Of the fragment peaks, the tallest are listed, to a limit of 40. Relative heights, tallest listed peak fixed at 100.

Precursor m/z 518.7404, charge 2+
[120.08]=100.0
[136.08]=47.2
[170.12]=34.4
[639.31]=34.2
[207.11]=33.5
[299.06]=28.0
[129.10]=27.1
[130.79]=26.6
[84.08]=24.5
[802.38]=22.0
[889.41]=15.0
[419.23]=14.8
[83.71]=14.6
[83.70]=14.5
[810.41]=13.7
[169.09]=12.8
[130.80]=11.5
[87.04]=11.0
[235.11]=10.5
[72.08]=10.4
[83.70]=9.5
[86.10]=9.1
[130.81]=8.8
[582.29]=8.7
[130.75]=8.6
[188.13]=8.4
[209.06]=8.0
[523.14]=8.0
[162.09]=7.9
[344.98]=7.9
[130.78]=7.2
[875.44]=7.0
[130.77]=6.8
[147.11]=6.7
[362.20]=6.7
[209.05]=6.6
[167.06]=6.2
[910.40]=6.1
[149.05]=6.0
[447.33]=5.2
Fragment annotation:
ion	m/z
imm K-NH3	84.08
imm F	120.08
y1-H2O	129.10
imm Y	136.08
y1	147.11
a2	207.11
b2	235.11
y4	362.20
y5	419.23
y6	582.29
y7	639.31
y8	802.38
y9	889.41
ID: FSYGYGGTGK
Confidence in the match: 0.99
Modifications: none | Monoisotopic mass: 1035.4662 Da | Intensity explained: 54% | Backbone bonds with an ion: 7 of 9 | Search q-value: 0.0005 | Source protein: Heterogeneous nuclear ribonucleoprotein U-like protein 1 (HNRNPUL1, Q9BUJ2) | Organism: Homo sapiens | Neutral mass: 1035.466 Da | Stretches of unproven order: G7-G9

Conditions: The specimen is from Homo sapiens. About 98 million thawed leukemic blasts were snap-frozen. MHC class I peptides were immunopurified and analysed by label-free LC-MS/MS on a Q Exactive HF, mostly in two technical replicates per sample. Conditions of this sample: material: leukemic blasts; clinical group: acute myeloid leukemia; extract: MHC class I peptides. There was no protease digestion in this experiment. For these measurements the instrument was Q Exactive HF.